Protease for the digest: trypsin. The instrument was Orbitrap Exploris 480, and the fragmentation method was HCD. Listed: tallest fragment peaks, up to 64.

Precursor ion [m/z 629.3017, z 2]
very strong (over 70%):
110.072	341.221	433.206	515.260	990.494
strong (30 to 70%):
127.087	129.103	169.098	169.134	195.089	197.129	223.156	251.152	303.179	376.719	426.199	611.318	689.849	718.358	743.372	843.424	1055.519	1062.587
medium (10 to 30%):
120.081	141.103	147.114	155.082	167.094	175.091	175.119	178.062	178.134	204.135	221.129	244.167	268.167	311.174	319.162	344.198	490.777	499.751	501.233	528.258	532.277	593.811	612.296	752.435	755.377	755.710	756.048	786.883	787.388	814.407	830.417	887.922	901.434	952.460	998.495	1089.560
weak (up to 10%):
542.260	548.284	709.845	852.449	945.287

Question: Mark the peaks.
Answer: 175.119 is y1+ +R, 303.179 is y2+ +Q, 515.260 is y4+ +PD, 743.372 is y6+ +LD, 814.407 is y7+ +A, 901.434 is y8+ +S, 998.495 is y9+ +P, 499.751 is y9++, 1055.519 is y10+ +G, 528.258 is y10++, 175.091 is a2+

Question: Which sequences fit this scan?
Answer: AMGPSALDPDQR (99%)
Probable second peptide in the scan: APVFGSDATAPPK, 2+, precursor 629.33. Ions: 147.114 is y1+, 169.098 is b2+, 244.167 is y2+, 268.167 is b3+, 341.221 is y3+, 843.424 is y9+, 990.494 is y10+, 1089.560 is y11+